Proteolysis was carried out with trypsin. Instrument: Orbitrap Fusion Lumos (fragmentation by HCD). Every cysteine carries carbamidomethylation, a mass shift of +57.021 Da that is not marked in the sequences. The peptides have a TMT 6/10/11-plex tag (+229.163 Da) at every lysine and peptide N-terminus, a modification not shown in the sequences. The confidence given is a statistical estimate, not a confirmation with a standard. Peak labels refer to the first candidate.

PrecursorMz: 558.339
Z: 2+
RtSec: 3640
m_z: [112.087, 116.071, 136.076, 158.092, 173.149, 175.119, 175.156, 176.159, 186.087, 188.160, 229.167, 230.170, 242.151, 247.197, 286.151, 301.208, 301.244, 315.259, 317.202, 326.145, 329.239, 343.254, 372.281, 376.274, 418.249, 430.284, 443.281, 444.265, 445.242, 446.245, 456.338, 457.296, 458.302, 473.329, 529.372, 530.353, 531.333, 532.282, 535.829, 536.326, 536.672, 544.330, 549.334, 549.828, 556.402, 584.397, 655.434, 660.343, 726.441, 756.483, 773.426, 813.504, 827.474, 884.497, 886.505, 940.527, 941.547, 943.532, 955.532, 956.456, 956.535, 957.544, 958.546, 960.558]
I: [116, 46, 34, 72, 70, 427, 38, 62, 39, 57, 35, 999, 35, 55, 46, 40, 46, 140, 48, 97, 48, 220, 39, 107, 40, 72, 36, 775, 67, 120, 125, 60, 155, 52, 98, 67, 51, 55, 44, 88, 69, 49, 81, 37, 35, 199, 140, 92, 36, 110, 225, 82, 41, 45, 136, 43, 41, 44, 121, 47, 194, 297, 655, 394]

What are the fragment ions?
mz,ion
175.119,y1 +R
532.282,y5
660.343,y6 +Q
773.426,y7 +L
343.254,b1 +L
456.338,b2 +L
584.397,b3 +Q
655.434,b4 +A
756.483,b5 +T
813.504,b6 +G
158.092,y1-NH3
286.151,y2-NH3
315.259,a1
556.402,a3
549.334,precursor-H2O++
549.828,precursor-NH3++
112.087,immonium R-NH3
230.170,intact tag

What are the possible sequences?
LLQATGQR
Confidence in the match: high

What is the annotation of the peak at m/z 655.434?
That's b4 at m/z 655.434, in other words the first 4 residues (LLQA), charge 1+.

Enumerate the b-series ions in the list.
b1, b2, b3, b4, b5 and b6.

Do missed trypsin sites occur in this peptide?
None.